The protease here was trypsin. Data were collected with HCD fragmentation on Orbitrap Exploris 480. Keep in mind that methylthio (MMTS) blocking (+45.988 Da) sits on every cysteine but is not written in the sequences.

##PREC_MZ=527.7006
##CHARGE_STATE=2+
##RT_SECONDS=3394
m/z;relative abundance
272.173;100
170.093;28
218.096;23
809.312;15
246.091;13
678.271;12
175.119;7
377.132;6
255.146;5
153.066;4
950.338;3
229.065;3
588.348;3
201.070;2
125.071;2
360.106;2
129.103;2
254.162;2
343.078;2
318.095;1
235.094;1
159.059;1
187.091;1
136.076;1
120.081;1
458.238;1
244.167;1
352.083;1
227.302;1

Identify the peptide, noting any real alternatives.
NMMCAADPR, probability 99%

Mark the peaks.
- 175.119: y1
- 272.173: y2
- 458.238: y4
- 678.271: y6
- 809.312: y7
- 246.091: b2
- 377.132: b3
- 254.162: y2-H2O
- 255.146: y2-NH3
- 229.065: b2-NH3
- 360.106: b3-NH3
- 218.096: a2
- 352.083: internal MCA

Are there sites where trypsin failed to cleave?
It has none.

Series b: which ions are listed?
b2 and b3.

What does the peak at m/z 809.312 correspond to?
Ion y7 is the peak at m/z 809.312: the last 7 residues (MCAADPR), charge 1+.